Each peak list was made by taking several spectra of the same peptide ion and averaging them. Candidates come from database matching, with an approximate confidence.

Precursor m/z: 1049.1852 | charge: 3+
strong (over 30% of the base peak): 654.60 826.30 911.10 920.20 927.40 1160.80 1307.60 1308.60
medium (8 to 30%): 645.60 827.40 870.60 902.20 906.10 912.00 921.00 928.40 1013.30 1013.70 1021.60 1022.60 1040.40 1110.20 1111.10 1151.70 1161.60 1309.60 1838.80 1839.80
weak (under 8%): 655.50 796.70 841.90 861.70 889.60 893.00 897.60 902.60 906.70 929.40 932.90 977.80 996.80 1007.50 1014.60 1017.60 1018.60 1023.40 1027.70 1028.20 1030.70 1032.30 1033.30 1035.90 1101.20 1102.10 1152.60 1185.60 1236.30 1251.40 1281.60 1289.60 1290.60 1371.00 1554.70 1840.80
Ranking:
  VLAEFDTPGHTLSWGAGVPGLLTPC[+57.0215]YSGSR, probability 90%
Modified residues: carbamidomethylation on C25; Molecular formula: C141H213N37O43S; Monoisotopic mass: 3144.5339 Da; Matched intensity: 70%; Protein: Beta-hexosaminidase subunit alpha (Hexa, Q641X3); Location: 253-282; Species: Rattus norvegicus; Order taken from the database: V1-D6, P8-L12, G15-A16, P19-L21, P24-R30
Fragment ions: 1307.60 (y12); 920.20 (b18++); 654.60 (y12++); 1308.60 (y12 M+1); 826.30 (y7); 911.10 (b18-H2O++); 927.40 (y8); 1160.80 (b23++); 1838.80 (b18); 1110.20 (b22++); 1839.80 (b18 M+1); 827.40 (y7 M+1); 1040.40 (y9); 928.40 (y8 M+1); 870.60 (b17++); 1151.70 (b23-H2O++); 1101.20 (b22-H2O++); 932.90 (y18++); 1281.60 (b12); 889.60 (y17++); 1554.70 (b14); 841.90 (b16++); 1185.60 (y23++); 1236.30 (y24++)

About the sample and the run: Sample from Rattus norvegicus. The fragments were produced by CID. The fragment scans are low resolution (about ±0.5 m/z).